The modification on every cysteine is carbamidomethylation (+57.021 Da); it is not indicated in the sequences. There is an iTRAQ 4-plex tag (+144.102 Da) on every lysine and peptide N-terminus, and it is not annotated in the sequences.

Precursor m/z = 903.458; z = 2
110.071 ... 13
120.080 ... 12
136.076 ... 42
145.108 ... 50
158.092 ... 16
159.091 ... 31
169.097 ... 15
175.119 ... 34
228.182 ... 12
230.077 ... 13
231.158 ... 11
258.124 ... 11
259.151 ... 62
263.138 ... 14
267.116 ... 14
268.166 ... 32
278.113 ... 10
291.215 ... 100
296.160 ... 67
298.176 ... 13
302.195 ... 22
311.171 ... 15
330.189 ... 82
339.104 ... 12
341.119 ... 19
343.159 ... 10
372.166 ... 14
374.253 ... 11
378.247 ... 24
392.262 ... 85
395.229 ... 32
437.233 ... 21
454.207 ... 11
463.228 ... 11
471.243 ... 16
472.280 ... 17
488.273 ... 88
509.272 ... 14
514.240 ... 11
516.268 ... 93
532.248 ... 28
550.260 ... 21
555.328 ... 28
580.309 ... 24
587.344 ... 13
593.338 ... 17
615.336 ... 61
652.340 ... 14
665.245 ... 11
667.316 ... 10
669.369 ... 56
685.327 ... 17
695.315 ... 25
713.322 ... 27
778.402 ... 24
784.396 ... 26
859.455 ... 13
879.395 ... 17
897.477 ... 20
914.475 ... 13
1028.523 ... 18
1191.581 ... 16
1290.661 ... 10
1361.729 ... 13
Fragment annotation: 136.08: imm(Y); 145.11: whole tag; 159.09: imm(W); 230.08: internal DN; 231.16: a1; 258.12: internal AW; 259.15: b1; 263.14: internal VY; 278.11: internal NY; 291.22: y1; 302.20: a2; 330.19: b2; 343.16: internal LDN; 374.25: y2-H2O; 392.26: y2; 488.27: a3; 516.27: b3; 555.33: y3; 587.34: a4; 615.34: b4; 652.34: y4-NH3; 669.37: y4; 778.40: b5; 784.40: y5; 897.48: y6; 1028.52: y7; 1191.58: y8; 1290.66: y9
Interpretation: NAWVYMLDNYTK [99%]
Modified residues: only the fixed ones | Molecular formula: C78[13C]6H124N18[15N]2O22S | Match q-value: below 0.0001 | Source protein: Methylsterol monooxygenase 1 (Msmo1, Q9CRA4) | Position in protein: 35-46 | Organism: Mus musculus | Order taken from the database: none

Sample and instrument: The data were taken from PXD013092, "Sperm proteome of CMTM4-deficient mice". The material is from Mus musculus. Recorded for this sample: material: sperm; itraq mix: Cmtm4 knockout and wild type. Proteolysis was carried out with trypsin. The mass spectrometer was Q Exactive.